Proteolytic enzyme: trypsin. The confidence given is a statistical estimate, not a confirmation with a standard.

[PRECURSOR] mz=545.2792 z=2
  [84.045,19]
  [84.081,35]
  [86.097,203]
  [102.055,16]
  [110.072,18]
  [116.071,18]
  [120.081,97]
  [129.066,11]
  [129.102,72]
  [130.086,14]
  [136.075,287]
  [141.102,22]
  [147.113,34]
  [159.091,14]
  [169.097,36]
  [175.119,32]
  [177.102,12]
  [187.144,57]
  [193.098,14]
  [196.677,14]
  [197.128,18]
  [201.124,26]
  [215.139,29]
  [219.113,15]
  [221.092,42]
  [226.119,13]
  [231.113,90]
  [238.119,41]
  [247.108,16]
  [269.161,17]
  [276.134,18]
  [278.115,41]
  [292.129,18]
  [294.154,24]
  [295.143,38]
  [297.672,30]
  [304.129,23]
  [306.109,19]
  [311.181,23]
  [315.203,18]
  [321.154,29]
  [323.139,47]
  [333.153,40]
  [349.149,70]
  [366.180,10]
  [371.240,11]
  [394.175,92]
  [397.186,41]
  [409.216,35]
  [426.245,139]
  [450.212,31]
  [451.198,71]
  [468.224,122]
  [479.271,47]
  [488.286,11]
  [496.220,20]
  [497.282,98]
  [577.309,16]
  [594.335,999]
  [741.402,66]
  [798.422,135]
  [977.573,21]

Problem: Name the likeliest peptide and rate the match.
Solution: AGYGFPAPGRP
Chance of being right: 99%
Other candidates: none

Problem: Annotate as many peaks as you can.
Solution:
116.071	y1
120.081	imm. F
129.066	b2
136.075	imm. Y
141.102	internal PA-CO
169.097	internal PA
193.098	internal GY-CO
221.092	internal GY
226.119	internal APG
278.115	internal GYG
292.129	b3
297.672	y6²⁺
311.181	y3-H2O
321.154	a4
349.149	b4
409.216	y4-NH3
426.245	y4
468.224	a5
479.271	internal PAPGR
496.220	b5
497.282	y5
577.309	y6-NH3
594.335	y6
741.402	y7
798.422	y8